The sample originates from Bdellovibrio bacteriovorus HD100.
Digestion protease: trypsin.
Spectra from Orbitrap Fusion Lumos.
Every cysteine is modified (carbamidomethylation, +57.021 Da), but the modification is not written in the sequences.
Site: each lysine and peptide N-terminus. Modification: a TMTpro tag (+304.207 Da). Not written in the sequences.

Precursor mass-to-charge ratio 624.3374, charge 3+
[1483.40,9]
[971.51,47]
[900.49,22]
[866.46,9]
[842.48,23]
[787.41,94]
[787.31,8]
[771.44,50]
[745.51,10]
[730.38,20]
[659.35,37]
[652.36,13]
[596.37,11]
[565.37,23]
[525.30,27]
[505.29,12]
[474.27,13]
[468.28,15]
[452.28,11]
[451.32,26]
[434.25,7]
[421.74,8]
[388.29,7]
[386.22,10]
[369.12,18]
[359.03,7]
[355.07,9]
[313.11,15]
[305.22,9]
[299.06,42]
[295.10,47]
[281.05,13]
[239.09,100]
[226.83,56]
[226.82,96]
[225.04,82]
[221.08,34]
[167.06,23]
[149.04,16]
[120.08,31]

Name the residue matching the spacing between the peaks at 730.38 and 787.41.
That is a gap of 57.03, so it matches glycine (G) (residue mass 57.02).

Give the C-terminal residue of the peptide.
Arginine (R)

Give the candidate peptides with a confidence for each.
YGVFAEIGAGQEVAR
Estimated confidence: 0.99

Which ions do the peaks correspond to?
immonium F 120.08 | whole tag 305.22 | b1 468.28 | y4 474.27 | b2 525.30 | a3 596.37 | y6 659.35 | y7 730.38 | b4 771.44 | y8 787.41 | b5 842.48 | y9 900.49 | b6 971.51

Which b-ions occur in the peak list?
b1, b2, b4, b5 and b6.